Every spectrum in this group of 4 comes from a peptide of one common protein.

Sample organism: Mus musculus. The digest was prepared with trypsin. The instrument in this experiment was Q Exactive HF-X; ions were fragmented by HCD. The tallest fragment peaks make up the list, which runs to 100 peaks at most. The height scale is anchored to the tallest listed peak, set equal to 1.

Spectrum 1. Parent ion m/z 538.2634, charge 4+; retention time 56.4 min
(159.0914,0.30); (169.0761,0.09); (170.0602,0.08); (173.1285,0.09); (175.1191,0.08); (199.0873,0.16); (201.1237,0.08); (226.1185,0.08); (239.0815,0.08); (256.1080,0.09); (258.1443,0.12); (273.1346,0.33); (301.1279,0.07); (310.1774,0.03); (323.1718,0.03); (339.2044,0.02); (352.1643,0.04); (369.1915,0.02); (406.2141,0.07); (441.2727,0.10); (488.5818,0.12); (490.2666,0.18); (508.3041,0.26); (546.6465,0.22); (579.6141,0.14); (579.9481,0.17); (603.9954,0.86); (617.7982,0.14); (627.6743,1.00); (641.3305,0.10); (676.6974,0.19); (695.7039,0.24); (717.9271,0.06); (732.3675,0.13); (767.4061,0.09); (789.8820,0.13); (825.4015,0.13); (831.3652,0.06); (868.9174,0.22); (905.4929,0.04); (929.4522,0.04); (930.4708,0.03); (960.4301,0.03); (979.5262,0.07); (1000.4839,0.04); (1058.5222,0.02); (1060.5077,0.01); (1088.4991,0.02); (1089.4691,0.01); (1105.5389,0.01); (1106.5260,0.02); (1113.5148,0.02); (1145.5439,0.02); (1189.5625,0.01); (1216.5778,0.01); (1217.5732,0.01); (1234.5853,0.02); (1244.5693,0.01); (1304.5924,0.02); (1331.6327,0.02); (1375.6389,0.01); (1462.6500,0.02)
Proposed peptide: NWLSADTKEERDLWMQK [0.99]
Annotated peaks:
406.2141	y3
1105.5389	y8
369.1915	y8³⁺
1234.5853	y9
617.7982	y9²⁺
732.3675	y11²⁺
488.5818	y11³⁺
789.8820	y12²⁺
825.4015	y13²⁺
868.9174	y14²⁺
579.6141	y14³⁺
301.1279	b2
258.1443	y2-NH3
1216.5778	y9-H2O
1217.5732	y9-NH3
273.1346	a2
159.0914	imm. W
579.9481	y14³⁺ M+1

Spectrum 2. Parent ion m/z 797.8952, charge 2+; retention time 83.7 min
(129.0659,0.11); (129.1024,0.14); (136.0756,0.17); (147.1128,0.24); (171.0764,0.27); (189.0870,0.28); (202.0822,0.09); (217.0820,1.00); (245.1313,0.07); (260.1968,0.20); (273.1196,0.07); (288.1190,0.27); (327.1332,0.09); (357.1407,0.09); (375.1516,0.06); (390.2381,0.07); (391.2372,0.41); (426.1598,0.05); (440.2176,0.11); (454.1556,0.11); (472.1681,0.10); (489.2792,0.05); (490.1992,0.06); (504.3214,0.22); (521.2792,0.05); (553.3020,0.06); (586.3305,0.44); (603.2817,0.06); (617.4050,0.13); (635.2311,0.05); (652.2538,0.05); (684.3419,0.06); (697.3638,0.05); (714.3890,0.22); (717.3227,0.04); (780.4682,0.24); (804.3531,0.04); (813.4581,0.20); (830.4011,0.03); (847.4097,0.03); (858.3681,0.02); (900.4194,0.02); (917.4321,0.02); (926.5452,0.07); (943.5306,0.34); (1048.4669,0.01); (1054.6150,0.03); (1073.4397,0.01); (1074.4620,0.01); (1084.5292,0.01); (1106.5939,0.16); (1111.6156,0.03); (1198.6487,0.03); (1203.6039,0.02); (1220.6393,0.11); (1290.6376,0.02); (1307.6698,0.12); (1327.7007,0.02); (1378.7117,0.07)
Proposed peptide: TDASNYYYLIMLK [0.99]
Annotated peaks:
147.1128	y1
260.1968	y2
391.2372	y3
504.3214	y4
617.4050	y5
780.4682	y6
943.5306	y7
1106.5939	y8
1220.6393	y9
1307.6698	y10
1378.7117	y11
217.0820	b2
288.1190	b3
375.1516	b4
652.2538	b6
129.1024	y1-H2O
1203.6039	y9-NH3
1290.6376	y10-NH3
357.1407	b4-H2O
472.1681	b5-NH3
635.2311	b6-NH3
189.0870	a2
202.0822	int(SN)
245.1313	int(IM)
273.1196	int(ASN)
327.1332	int(YY)
390.2381	int(YLI)
440.2176	int(YYL)
490.1992	int(YYY)
521.2792	int(YLIM)
553.3020	int(YYLI)
603.2817	int(YYYL)
136.0756	imm. Y

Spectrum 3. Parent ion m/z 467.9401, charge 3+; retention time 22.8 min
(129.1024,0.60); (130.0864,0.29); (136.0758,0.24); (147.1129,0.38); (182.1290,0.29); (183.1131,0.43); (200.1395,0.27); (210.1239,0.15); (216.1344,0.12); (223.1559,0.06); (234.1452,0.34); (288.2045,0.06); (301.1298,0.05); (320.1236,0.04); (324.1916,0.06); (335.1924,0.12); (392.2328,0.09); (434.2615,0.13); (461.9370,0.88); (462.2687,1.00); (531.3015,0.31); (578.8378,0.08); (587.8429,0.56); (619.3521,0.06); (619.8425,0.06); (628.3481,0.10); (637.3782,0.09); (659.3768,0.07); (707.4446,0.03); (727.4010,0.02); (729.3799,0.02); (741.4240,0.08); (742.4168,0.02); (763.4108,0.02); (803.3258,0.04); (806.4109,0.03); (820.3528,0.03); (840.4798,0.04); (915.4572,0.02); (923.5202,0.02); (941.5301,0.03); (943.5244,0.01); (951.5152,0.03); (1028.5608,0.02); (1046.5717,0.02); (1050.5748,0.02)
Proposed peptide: QVIVRKEDVTSK [0.99]
Annotated peaks:
147.1129	y1
234.1452	y2
335.1924	y3
434.2615	y4
531.3015	y9²⁺
587.8429	y10²⁺
392.2328	y10³⁺
637.3782	y11²⁺
628.3481	b11²⁺
129.1024	y1-H2O
130.0864	y1-NH3
216.1344	y2-H2O
578.8378	y10-H2O²⁺
210.1239	b2-H2O
324.1916	b3-NH3
619.3521	b11-H2O²⁺
619.8425	b11-NH3²⁺
200.1395	a2
461.9370	p-H2O³⁺
462.2687	p-NH3³⁺

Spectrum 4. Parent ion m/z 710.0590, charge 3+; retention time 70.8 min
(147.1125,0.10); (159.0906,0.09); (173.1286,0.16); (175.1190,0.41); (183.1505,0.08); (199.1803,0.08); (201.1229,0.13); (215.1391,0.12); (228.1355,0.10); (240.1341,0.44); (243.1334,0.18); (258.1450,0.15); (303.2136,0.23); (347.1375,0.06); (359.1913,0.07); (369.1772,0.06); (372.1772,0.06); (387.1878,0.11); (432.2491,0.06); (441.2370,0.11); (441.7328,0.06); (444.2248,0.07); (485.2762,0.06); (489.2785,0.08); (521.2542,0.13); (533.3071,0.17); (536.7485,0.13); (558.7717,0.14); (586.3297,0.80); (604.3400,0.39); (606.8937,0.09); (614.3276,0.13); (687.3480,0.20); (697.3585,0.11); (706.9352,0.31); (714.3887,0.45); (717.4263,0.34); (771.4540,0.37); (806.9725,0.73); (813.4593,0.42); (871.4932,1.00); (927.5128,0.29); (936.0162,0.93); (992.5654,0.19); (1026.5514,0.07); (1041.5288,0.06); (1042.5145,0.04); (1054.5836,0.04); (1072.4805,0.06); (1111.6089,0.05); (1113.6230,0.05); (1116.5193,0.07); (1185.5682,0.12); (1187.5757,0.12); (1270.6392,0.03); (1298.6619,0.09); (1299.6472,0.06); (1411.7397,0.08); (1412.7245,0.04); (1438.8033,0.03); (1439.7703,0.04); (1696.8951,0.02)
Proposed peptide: GSLEEAEAERLLLIATEKR [0.99]
Annotated peaks:
175.1190	y1
303.2136	y2
533.3071	y4
604.3400	y5
717.4263	y6
606.8937	y10²⁺
706.9352	y12²⁺
771.4540	y13²⁺
806.9725	y14²⁺
871.4932	y15²⁺
936.0162	y16²⁺
992.5654	y17²⁺
258.1450	b3
387.1878	b4
1072.4805	b10
536.7485	b10²⁺
1185.5682	b11
1298.6619	b12
1411.7397	b13
1696.8951	b16
586.3297	y5-H2O
240.1341	b3-H2O
369.1772	b4-H2O
359.1913	a4
173.1286	int(SL-CO)
201.1229	int(SL)
215.1391	int(LE-CO)
243.1334	int(LE)
372.1772	int(LEE)

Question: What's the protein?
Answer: Anillin (Anln, Q8K298).

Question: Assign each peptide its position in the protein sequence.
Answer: QVIVRKEDVTSK (686-697), GSLEEAEAERLLLIATEKR (747-765), TDASNYYYLIMLK (822-834), NWLSADTKEERDLWMQK (1082-1098).

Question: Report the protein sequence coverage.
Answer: Together they cover 61 out of 1121 residues (5%).